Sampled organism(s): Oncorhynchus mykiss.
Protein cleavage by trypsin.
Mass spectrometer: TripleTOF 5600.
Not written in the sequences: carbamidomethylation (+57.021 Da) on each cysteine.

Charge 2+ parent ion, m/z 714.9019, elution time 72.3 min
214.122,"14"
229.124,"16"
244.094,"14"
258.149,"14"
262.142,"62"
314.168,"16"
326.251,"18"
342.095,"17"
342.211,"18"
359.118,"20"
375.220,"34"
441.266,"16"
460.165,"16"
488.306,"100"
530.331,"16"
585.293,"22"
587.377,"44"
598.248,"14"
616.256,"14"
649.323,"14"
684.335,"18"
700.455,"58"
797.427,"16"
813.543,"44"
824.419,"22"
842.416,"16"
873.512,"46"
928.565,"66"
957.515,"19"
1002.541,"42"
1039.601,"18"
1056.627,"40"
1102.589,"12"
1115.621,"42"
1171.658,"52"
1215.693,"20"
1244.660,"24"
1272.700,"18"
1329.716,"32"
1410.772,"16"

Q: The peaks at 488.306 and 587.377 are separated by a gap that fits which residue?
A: Here the gap is 99.071, a match for valine (V) with its residue mass of 99.068.

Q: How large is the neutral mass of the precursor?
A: (m/z − 1.00728) × 2 = 1427.789 Da.

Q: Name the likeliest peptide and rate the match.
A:
1) VGTDQDLLVLLDK, probability 0.99

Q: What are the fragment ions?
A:
488.306,y4
928.565,y8
262.142,y2
700.455,y6
1171.658,y10
813.543,y7
587.377,y5
1056.627,y9
375.220,y3
1329.716,y12
824.419,b8-H2O
359.118,internal DQD
1272.700,y11
1039.601,y9-NH3
460.165,internal TDQD
842.416,b8
244.094,internal DQ
598.248,b6-H2O
616.256,b6
258.149,b3

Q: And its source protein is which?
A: Glycosyl hydrolase family 13 catalytic domain-containing protein (LOC110500797, A0A8C7RM89), residues 169 to 181; it is shared, with other genes numbering 1.

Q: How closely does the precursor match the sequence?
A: The deviation from the calculated m/z of 714.9009 is +1.5 ppm.

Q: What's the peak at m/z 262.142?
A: m/z 262.142 is identified as y2, representing the last 2 residues (DK), charge 1+.